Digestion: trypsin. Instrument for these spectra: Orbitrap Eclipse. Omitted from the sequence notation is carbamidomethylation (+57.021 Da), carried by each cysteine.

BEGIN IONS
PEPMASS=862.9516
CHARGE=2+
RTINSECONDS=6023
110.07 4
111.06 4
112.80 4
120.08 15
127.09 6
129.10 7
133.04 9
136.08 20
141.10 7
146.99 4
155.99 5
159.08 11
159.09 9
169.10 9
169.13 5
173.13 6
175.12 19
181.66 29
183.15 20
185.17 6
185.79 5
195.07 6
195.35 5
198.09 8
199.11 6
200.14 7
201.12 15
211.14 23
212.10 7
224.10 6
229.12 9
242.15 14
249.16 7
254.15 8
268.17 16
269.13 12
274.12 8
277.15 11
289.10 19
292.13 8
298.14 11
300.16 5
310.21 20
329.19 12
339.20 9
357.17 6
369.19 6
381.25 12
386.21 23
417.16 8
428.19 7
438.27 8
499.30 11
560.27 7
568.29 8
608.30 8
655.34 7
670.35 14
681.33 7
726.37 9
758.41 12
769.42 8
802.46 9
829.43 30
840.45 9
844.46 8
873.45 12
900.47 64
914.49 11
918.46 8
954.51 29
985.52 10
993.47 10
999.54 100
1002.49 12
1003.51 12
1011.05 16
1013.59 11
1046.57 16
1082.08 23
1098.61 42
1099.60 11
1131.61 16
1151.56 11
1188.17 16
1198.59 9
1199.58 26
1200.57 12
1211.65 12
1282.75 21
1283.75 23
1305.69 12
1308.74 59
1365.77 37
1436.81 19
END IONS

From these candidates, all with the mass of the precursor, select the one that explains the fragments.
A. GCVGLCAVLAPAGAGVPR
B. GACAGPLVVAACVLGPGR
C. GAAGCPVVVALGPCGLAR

B: GACAGPLVVAACVLGPGR. b and y ion matches: 2 for A, 15 for B and 4 for C.

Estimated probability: 99%
Matched peaks:
m/z 175.12: y1+
m/z 329.19: y3+
m/z 386.21: y4+
m/z 499.30: y5+
m/z 758.41: y7+
m/z 829.43: y8+
m/z 900.47: y9+
m/z 999.54: y10+
m/z 1098.61: y11+
m/z 1308.74: y13+
m/z 1365.77: y14+
m/z 1436.81: y15+
m/z 289.10: b3+
m/z 417.16: b5+
m/z 726.37: b8+
m/z 369.19: y4-NH3+
m/z 212.10: int GPG
m/z 242.15: int VAA
m/z 268.17: int GPL
m/z 310.21: int PLV
m/z 339.20: int AGPL
m/z 133.04: imm C(cam)